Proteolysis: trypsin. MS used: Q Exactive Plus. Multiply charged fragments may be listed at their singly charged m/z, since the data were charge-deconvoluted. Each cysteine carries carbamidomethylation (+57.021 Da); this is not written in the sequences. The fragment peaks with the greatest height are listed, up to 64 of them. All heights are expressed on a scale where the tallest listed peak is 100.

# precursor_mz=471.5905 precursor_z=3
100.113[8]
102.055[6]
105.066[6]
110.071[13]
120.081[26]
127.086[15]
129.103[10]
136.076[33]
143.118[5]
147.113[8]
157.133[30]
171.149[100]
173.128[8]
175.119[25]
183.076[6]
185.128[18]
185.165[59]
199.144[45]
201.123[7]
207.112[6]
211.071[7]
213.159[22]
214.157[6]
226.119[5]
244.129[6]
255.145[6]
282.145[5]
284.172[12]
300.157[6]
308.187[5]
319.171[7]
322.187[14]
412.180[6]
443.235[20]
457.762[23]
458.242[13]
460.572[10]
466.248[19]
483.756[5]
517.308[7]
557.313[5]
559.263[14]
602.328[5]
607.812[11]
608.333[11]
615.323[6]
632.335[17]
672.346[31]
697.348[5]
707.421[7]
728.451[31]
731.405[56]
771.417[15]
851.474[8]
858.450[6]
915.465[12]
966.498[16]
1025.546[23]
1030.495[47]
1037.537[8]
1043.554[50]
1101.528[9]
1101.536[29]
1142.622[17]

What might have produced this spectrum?
VVLADGSVLM(ox)QHK
Confidence: high, 99%
Other contenders: n/a

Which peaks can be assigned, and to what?
110.071 is imm. H, 129.103 is y1-H2O, 147.113 is y1, 171.149 is a2, 199.144 is b2, 226.119 is int GSV-H2O, 244.129 is int GSV, 284.172 is y2, 300.157 is int LAD, 458.242 is y8++, 559.263 is y4, 607.812 is y11++, 672.346 is y5, 707.421 is y6-CH4SO, 771.417 is y6, 851.474 is y8-CH4SO, 858.450 is y7, 915.465 is y8, 966.498 is y9-CH4SO, 1030.495 is y9, 1037.537 is y10-CH4SO, 1101.536 is y10